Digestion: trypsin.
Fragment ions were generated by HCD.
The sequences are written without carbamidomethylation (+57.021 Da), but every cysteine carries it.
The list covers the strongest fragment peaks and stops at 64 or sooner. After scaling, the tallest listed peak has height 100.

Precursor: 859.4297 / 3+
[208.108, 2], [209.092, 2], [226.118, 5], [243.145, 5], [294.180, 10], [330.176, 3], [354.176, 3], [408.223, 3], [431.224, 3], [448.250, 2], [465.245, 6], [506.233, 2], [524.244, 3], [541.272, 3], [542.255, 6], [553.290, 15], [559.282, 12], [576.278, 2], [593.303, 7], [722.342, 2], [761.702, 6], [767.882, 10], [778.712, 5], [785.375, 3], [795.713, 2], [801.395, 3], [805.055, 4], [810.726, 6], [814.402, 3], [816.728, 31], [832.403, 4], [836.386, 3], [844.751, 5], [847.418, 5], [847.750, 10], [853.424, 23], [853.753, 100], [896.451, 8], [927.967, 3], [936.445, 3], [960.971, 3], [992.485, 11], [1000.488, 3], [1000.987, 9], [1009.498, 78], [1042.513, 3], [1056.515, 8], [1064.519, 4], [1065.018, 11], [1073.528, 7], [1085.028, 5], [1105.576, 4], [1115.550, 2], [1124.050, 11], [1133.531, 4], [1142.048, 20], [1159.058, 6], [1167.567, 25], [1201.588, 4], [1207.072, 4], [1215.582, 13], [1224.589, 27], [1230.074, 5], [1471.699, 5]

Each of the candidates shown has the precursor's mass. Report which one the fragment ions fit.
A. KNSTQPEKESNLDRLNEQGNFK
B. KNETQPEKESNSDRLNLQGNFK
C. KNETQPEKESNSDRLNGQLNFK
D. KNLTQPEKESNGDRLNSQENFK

The answer is A, KNSTQPEKESNLDRLNEQGNFK.

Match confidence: 99%
Peak labels: 294.180 = y(2), 408.223 = y(3), 465.245 = y(4), 593.303 = y(5), 722.342 = y(6), 836.386 = y(7), 1105.576 = y(9), 553.290 = y(9)++, 767.882 = y(13)++, 832.403 = y(14)++, 896.451 = y(15)++, 960.971 = y(16)++, 1009.498 = y(17)++, 1073.528 = y(18)++, 1124.050 = y(19)++, 1167.567 = y(20)++, 778.712 = y(20)+++, 1224.589 = y(21)++, 816.728 = y(21)+++, 243.145 = b(2), 330.176 = b(3), 431.224 = b(4), 559.282 = b(5), 785.375 = b(7), 1042.513 = b(9), 1471.699 = b(13), 814.402 = b(14)++, 927.967 = b(16)++, 992.485 = b(17)++, 1056.515 = b(18)++, 1085.028 = b(19)++, 1142.048 = b(20)++, 1215.582 = b(21)++, 576.278 = y(5)-NH3, 1000.488 = y(17)-H2O++, 1000.987 = y(17)-NH3++, 1064.519 = y(18)-H2O++, 1065.018 = y(18)-NH3++, 1159.058 = y(20)-NH3++, 226.118 = b(2)-NH3, 541.272 = b(5)-H2O, 542.255 = b(5)-NH3, 1133.531 = b(20)-NH3++, 1207.072 = b(21)-NH3++, 853.424 = p-H2O+++, 853.753 = p-NH3+++